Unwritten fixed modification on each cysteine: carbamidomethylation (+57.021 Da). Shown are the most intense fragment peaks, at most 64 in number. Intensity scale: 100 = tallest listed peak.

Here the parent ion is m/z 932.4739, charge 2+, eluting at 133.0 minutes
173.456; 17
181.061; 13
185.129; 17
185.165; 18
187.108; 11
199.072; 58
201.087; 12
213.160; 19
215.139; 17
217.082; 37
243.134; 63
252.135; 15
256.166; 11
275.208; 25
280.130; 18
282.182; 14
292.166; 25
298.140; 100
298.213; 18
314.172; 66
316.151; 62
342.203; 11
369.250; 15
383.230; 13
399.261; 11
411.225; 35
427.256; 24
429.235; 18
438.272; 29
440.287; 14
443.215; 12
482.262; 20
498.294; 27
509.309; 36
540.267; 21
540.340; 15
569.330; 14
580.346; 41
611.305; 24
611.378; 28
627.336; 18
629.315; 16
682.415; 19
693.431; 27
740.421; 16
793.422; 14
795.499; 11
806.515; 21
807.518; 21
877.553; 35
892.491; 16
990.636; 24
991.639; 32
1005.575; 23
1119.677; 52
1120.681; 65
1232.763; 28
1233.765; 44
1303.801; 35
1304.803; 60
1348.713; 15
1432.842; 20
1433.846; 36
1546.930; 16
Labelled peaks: 793.42 (y_7) | 892.49 (y_8) | 1005.58 (y_9) | 1348.71 (y_12)
Best candidate: N[+0.9840]GETLDDILVEAFATVR
Assignment confidence: 0.55

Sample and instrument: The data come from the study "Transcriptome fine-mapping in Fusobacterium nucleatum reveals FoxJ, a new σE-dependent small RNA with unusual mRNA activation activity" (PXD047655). In terms of species, the sample is from Fusobacterium nucleatum subsp. nucleatum ATCC 23726. Conditions of this sample: strain: ATCC 23726; material: cells; genome: NZ_CP028109.1. Digestion was done with trypsin. Fragment spectra were generated by HCD and measured on Orbitrap Fusion.